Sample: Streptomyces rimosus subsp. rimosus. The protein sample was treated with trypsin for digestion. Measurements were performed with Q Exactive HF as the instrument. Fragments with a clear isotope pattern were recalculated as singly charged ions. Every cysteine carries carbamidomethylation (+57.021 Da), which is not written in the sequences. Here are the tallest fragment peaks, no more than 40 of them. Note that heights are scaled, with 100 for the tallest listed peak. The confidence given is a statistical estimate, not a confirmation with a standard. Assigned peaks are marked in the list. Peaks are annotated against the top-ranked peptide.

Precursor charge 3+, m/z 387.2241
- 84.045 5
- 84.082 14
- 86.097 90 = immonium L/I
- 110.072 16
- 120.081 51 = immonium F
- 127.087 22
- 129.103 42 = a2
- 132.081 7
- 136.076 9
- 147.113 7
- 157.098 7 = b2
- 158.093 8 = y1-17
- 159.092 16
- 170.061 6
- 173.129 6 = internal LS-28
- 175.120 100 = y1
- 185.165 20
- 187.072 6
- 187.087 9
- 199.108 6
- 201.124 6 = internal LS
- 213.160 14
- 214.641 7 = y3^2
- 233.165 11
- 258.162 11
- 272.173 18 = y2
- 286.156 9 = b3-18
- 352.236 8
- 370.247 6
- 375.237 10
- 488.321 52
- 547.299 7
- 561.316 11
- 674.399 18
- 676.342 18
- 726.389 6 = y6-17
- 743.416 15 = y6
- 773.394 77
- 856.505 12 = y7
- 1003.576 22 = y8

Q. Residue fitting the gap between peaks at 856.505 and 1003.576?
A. The difference is 147.071, which corresponds to phenylalanine (F), residue mass 147.068.

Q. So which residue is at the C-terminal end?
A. Arginine (R).

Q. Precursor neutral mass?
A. 1158.650 Da, found by subtracting 1.00728 from the m/z and multiplying the difference by 3.

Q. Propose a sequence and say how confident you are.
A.
1) GVFLSIDRPR 99%

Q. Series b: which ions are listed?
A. b2.

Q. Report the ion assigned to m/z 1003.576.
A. Ion y8 is the peak at m/z 1003.576: the last 8 residues (FLSIDRPR), charge 1+.

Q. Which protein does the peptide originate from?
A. NAD-dependent malic enzyme 2 (maeA, A0ABY3Z7E7), residues 114 to 123.